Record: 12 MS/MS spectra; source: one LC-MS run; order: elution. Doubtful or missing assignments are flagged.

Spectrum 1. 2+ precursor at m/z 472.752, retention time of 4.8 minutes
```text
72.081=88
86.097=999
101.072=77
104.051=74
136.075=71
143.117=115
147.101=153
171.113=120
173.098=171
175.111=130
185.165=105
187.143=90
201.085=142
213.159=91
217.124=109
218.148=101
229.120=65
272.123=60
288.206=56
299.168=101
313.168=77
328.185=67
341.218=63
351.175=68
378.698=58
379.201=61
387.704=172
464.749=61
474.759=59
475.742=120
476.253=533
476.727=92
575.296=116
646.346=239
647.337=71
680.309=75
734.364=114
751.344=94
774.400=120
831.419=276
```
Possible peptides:
  LGQADEIAK, almost certain, 99%
Marked peaks:
imm(L/I) 86.097
imm(Q) 101.072
a2+ 143.117
b2+ 171.113
y2+ 218.148
b3+ 299.168
y7-H2O++ 378.698
y7++ 387.704
y5+ 575.296
y6+ 646.346
y7+ 774.400
y8+ 831.419

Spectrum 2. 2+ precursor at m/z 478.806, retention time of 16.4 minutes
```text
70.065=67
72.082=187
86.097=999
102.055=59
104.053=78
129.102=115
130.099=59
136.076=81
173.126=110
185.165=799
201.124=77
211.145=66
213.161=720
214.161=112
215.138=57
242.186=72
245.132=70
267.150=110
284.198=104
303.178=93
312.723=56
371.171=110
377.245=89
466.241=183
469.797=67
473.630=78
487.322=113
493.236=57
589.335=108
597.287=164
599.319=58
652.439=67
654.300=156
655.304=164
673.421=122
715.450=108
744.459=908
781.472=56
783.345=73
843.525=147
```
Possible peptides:
  LVASVAGVLK, highly likely, 90%
Marked peaks:
imm(V) 72.082
imm(L/I) 86.097
y1-H2O+ 129.102
a2+ 185.165
b2+ 213.161
y2-H2O+ 242.186
b3+ 284.198
parent-H2O++ 469.797
y5+ 487.322
y7+ 673.421
y8+ 744.459
y9+ 843.525

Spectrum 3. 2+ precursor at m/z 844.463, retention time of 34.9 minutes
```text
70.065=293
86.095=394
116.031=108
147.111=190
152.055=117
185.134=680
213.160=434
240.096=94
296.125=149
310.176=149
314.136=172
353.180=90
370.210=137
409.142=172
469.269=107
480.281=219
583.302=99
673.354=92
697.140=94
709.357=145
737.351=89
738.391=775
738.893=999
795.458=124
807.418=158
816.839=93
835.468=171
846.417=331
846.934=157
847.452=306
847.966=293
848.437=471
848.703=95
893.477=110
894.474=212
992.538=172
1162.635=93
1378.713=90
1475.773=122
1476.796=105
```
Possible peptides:
  VLPSEGIVALDNGIYK, almost certain, 99%
Marked peaks:
imm(P) 70.065
imm(L/I) 86.095
y1+ 147.111
b2+ 213.160
PSE-H2O internal 296.125
y2+ 310.176
PSE internal 314.136
y4+ 480.281
b6+ 583.302
y6+ 709.357
y14++ 738.391
y14++ iso1 738.893
b8+ 795.458
parent-H2O++ 835.468
y8+ 893.477
y9+ 992.538
y11+ 1162.635
y13+ 1378.713
y14+ 1475.773

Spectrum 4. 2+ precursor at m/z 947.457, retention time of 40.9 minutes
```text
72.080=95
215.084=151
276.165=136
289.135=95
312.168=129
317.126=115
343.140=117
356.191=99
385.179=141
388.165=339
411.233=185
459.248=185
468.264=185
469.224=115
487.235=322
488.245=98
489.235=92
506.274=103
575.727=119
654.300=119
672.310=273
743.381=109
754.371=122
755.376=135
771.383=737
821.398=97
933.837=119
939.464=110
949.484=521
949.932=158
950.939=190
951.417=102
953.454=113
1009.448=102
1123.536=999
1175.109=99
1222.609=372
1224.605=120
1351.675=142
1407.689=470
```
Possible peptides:
  GMGAAVGQVPEYVEMVTR, highly likely, 90%
Marked peaks:
imm(V) 72.080
y2+ 276.165
b4+ 317.126
AVGQ internal 356.191
b5+ 388.165
b6-H2O+ 469.224
b6+ 487.235
VPEY internal 489.235
y4+ 506.274
b8-H2O+ 654.300
b8+ 672.310
a9+ 743.381
b9+ 771.383
y9+ 1123.536
y10+ 1222.609
y12+ 1407.689

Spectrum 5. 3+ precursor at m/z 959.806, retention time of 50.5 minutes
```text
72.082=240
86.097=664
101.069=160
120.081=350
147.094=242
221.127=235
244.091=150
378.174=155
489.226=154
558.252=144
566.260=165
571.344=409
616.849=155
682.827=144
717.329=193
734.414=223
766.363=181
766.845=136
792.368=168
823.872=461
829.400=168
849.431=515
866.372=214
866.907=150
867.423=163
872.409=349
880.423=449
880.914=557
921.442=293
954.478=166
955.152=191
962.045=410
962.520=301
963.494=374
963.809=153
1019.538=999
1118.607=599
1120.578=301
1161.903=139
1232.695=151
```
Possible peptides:
  FTFSTAHPLTEGNQDIVGIDYPDLVK, highly likely, 90%
Marked peaks:
imm(V) 72.082
imm(L/I) 86.097
imm(F) 120.081
a2+ 221.127
QD internal 244.091
b5-H2O+ 566.260
y5+ 571.344
y6+ 734.414
b14++ 766.363
b7+ 792.368
b15++ 823.872
y7+ 849.431
b16++ 880.423
b17-NH3++ 921.442
y8+ 962.520
y9+ 1019.538
y10+ 1118.607

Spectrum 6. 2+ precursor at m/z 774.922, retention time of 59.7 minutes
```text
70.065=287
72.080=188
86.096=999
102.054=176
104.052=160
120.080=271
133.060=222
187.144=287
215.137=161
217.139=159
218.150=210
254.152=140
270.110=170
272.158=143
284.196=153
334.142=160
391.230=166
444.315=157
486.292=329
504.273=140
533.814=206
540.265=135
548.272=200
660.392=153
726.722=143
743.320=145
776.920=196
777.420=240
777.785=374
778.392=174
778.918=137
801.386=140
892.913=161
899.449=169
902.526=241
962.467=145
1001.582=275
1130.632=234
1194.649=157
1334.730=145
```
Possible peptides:
  LTGFEVELSELLAK, almost certain, 99%
Marked peaks:
imm(V) 72.080
imm(L/I) 86.096
imm(E) 102.054
imm(F) 120.080
a2+ 187.144
b2+ 215.137
y2+ 218.150
b3-H2O+ 254.152
b3+ 272.158
GFE internal 334.142
y4+ 444.315
b5+ 548.272
y6+ 660.392
y8+ 902.526
y9+ 1001.582
y10+ 1130.632
y12+ 1334.730

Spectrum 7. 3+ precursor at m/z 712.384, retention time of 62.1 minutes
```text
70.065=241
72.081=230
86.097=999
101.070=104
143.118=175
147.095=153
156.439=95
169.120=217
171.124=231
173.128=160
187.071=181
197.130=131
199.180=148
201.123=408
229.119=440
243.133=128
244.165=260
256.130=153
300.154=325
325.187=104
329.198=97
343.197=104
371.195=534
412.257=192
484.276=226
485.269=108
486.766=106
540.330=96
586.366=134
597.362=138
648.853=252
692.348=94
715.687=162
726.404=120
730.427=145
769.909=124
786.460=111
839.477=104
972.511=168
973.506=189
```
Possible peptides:
  DIAAIILEPVQGEGGFLPAPK, about even, 60%
  DIAAIIIEPVQGEGGFLPAPK, less likely, 30%
Mass alone cannot separate the I and L versions.
Marked peaks (first sequence):
imm(P) 70.065
imm(V) 72.081
imm(L/I) 86.097
imm(Q) 101.070
GE internal 187.071
PV internal 197.130
a2+ 201.123
b2+ 229.119
LE internal 243.133
y2+ 244.165
b3+ 300.154
PVQ internal 325.187
a4+ 343.197
b4+ 371.195
y4+ 412.257
b5+ 484.276
y10++ 486.766
b6+ 597.362
y13++ 648.853
y15++ 769.909
y8+ 786.460
b8+ 839.477
y10+ 972.511
y10+ iso1 973.506

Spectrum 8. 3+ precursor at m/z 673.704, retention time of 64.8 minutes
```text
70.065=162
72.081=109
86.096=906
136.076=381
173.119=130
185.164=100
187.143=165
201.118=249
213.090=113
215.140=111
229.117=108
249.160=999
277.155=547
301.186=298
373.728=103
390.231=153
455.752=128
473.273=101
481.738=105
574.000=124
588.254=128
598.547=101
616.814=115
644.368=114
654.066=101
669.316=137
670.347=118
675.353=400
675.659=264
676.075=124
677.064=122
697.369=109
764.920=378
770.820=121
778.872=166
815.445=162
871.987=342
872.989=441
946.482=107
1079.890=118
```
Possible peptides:
  YILTPDIFDIIANTKPGK, highly likely, 90%
Marked peaks:
imm(P) 70.065
imm(L/I) 86.096
imm(Y) 136.076
LT-CO internal 187.143
LT internal 215.140
DI internal 229.117
a2+ 249.160
b2+ 277.155
y3+ 301.186
b4-H2O+ 473.273
y6+ 644.368
y14++ 764.920
y15++ 815.445
y16++ 871.987

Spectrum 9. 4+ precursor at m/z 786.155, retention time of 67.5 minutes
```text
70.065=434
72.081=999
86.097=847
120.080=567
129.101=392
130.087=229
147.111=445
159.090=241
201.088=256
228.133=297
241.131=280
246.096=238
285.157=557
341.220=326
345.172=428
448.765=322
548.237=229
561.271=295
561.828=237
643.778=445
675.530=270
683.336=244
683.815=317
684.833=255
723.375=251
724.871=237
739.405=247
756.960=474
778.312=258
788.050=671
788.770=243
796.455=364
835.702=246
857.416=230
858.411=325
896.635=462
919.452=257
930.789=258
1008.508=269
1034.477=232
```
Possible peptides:
  INIAEVVGVQVINLDQAPEGYGEFDAGVPK, about even, 55%
  INIAEVVGVQVINLDQAPQGYGEFDAGVPK as its M+1 isotope, less likely, 5%
The evidence is split between these peptides.
Marked peaks (first sequence):
imm(P) 70.065
imm(V) 72.081
imm(L/I) 86.097
imm(F) 120.080
y1-H2O+ 129.101
y1-NH3+ 130.087
y1+ 147.111
b2+ 228.133
GVQ internal 285.157
b3+ 341.220
y11-H2O++ 561.271
b8+ 796.455
y9+ 919.452

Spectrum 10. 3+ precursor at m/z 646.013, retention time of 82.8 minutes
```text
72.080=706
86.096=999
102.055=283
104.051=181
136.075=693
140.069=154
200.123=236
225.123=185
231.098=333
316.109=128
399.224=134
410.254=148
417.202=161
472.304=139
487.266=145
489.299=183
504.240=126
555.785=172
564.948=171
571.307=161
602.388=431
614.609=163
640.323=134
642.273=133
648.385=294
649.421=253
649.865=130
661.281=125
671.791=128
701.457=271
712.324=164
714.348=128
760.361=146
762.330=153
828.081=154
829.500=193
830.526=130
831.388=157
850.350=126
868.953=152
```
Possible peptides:
  TEMDALVAYLQVLGTAIK, highly likely, 90%
Marked peaks:
imm(V) 72.080
imm(L/I) 86.096
imm(E) 102.055
imm(M) 104.051
imm(Y) 136.075
b2+ 231.098
DALV internal 399.224
y5+ 489.299
y6+ 602.388
b6+ 661.281
y7+ 701.457
b7+ 760.361
y8+ 829.500
b8+ 831.388

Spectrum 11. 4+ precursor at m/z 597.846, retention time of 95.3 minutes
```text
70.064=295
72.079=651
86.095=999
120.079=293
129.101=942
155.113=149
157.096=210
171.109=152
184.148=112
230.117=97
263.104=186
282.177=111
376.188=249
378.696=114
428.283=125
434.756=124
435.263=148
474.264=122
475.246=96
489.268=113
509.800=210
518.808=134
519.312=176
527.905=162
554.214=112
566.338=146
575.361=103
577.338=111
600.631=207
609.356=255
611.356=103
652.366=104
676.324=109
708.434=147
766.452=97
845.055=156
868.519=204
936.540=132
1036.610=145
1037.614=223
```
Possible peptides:
  GVPLVLDAVIDFLPAPTEIPAIK, about even, 60%
Marked peaks:
imm(P) 70.064
imm(V) 72.079
imm(L/I) 86.095
imm(F) 120.079
a2+ 129.101
b2+ 157.096
DF internal 263.104
IDF internal 376.188
y4+ 428.283
y8++ 434.756
IDFL internal 489.268
y10-H2O++ 509.800
y10++ 518.808
y11-H2O++ 566.338
y8+ 868.519
y10+ 1036.610

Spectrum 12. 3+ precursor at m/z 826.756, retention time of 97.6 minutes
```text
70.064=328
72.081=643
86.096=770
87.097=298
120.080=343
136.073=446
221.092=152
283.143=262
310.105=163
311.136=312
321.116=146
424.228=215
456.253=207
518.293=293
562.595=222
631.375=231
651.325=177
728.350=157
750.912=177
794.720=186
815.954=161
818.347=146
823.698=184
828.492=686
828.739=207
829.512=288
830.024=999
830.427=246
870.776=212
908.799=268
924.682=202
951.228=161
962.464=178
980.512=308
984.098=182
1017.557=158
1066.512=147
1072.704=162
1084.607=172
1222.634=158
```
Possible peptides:
  YFPDPDLLPVVIEDSFLETIR, highly likely, 90%
Marked peaks:
imm(P) 70.064
imm(V) 72.081
imm(L/I) 86.096
imm(F) 120.080
imm(Y) 136.073
a2+ 283.143
b2+ 311.136
y4+ 518.293
y5+ 631.375
y13-NH3++ 750.912
y14++ 815.954
y8+ 980.512
y10+ 1222.634

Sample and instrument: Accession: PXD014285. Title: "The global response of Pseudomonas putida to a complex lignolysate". Species of origin: Pseudomonas putida KT2440. The sample: strain: KT2440; material: cell pellet; time: 10 hours. The protease used was trypsin. For these measurements the instrument was 6550 iFunnel Q-TOF LC/MS.